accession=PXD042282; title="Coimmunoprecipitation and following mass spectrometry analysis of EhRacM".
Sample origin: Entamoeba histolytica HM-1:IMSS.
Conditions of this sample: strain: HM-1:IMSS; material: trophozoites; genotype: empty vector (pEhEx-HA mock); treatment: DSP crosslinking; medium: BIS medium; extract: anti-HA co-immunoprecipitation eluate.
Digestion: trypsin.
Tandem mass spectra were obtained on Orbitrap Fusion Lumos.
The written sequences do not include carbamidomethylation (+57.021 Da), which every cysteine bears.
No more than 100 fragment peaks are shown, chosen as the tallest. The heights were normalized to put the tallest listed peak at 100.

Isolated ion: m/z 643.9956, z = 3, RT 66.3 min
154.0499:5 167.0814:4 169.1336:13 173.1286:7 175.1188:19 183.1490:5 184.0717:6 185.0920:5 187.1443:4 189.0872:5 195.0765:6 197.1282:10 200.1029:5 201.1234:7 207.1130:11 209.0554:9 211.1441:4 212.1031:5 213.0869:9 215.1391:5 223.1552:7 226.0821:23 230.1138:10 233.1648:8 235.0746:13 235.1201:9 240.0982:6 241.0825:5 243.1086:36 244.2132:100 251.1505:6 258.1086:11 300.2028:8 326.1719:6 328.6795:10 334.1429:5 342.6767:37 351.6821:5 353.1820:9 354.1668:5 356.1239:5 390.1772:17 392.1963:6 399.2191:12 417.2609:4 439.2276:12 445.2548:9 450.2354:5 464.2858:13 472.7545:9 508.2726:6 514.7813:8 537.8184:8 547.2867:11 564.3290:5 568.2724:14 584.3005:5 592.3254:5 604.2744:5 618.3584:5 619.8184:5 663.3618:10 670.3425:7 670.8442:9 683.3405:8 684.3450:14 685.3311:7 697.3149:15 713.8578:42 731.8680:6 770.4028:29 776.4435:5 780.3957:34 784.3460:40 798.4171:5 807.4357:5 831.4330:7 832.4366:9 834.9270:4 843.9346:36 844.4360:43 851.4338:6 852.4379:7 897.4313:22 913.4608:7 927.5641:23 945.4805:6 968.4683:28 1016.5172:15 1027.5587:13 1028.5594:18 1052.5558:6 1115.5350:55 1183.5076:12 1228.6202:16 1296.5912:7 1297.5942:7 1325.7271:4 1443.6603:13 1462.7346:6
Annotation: 1115.54: y(9), 784.35: y(6), 342.68: b(6)-H2O++, 780.40: y(13)++, 968.47: y(8), 897.43: y(7), 175.12: y(1), 1228.62: y(10), 697.31: y(5), 1016.52: b(9)-NH3, 684.35: b(6)-H2O, 568.27: y(4), 439.23: y(3), 399.22: b(7)-H2O++, 547.29: b(5)-H2O, 258.11: b(2), 230.11: a(2), 663.36: internal-PPHIFA, 472.75: b(8)-H2O++, 445.25: internal-LPPH, 353.18: b(3)-H2O, 683.34: y(11)++, 685.33: b(6)-NH3, 240.10: b(2)-H2O, 1462.73: y(12), 945.48: b(8)-NH3, 508.27: b(9)-H2O++, 731.87: y(12)++, 354.17: b(3)-NH3, 450.24: b(4)-H2O, 798.42: b(7)-NH3, 241.08: b(2)-NH3, 592.33: internal-PPHIF, 351.68: b(6)++
Suggested sequence: QELPPHIFALSEETYR, 99%
Elemental formula: C88H132N22O27
Precursor error: +0.9 ppm
Backbone bonds with an ion: 13 of 15
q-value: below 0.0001
From protein: Unconventional myosin IB (EHI_110810, C4LUC7)
Precursor neutral mass: 1928.965 Da
Looks chimeric with: SM(ox)VAQAPSIPVELSAFHK [z=3] - 235.07: b(2), 334.14: b(3), 604.27: b(6), 831.43: y(7), 1027.56: y(9)